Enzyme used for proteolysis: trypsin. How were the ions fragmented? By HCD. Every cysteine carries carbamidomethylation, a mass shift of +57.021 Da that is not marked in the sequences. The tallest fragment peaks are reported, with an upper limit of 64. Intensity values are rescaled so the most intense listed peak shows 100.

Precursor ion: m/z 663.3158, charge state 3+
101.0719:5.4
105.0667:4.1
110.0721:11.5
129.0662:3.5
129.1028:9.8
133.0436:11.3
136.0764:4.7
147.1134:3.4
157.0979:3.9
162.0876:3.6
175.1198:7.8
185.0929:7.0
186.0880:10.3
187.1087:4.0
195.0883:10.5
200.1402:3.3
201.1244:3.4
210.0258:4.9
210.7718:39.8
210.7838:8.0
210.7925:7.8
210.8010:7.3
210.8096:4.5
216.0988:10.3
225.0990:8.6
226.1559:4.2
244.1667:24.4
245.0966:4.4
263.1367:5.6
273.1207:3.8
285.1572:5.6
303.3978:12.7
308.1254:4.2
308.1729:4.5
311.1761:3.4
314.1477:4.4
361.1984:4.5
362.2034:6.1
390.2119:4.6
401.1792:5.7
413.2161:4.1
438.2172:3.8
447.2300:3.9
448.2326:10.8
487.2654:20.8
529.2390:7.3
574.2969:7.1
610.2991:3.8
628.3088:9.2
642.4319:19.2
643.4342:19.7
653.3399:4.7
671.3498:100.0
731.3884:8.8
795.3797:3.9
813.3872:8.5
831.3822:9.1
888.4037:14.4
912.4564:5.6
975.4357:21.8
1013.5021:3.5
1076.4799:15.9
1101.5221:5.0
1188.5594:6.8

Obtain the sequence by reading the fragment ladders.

The precursor, m/z 663.3158 with charge state 3+, has neutral mass 1986.926 Da.

y ladder from the C-terminus, baseline water + proton = 19.018:
y1 175.1198: +156.1020 = R
y? 390.2119: +215.0921 = a gap consistent with N + T, or Q + S
y? 487.2654: +97.0535 = P
y? 574.2969: +87.0315 = S
y? 671.3498: +97.0529 = P
y? 831.3822: +160.0324 = C(+57.02)
y? 888.4037: +57.0215 = G
y? 975.4357: +87.0320 = S
y? 1076.4799: +101.0442 = T
The whole peptide (MH+) lies 911.45 above the last y ion, matching an unresolved gap

b ladder as read from the N-terminus, with a proton (1.007) as the base:
b2 216.0988: +215.0915 = a gap consistent with N + T, or Q + S
b3 273.1207: +57.0219 = G
b4 401.1792: +128.0585 = Q
b5 529.2390: +128.0598 = Q
b6 628.3088: +99.0698 = V
b8 813.3872: +185.0784 = a gap consistent with A + N, or G + Q
b9 912.4564: +99.0692 = V
b10 1013.5021: +101.0457 = T

From these steps alone: [215.0915 Da]GQQV[185.0784 Da]VTSGCPSP[215.0921 Da]R.

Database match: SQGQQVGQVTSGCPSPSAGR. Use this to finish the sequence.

SQ weighs 215.091, for the gap of 215.0915.
GQ weighs 185.080, for the gap of 185.0784.
SAG weighs 215.091, for the gap of 215.0921.
The peptide's calculated mass is 1986.918 Da.

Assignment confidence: 99%
Marked peaks:
- y1, 175.1198
- y4, 390.2119
- y5, 487.2654
- y6, 574.2969
- y7, 671.3498
- y8, 831.3822
- y9, 888.4037
- y10, 975.4357
- y11, 1076.4799
- b2, 216.0988
- b3, 273.1207
- b4, 401.1792
- b5, 529.2390
- b6, 628.3088
- b8, 813.3872
- b9, 912.4564
- b10, 1013.5021
- y7-H2O, 653.3399
- b6-H2O, 610.2991
- b8-H2O, 795.3797
- internal AG, 129.0662
- internal VG-CO, 129.1028
- internal VG, 157.0979
- internal PS, 185.0929
- internal QG, 186.0880
- internal VT, 201.1244
- internal QVG, 285.1572
- internal QGQ, 314.1477
- internal GQQV, 413.2161
- imm Q, 101.0719
- imm C(cam), 133.0436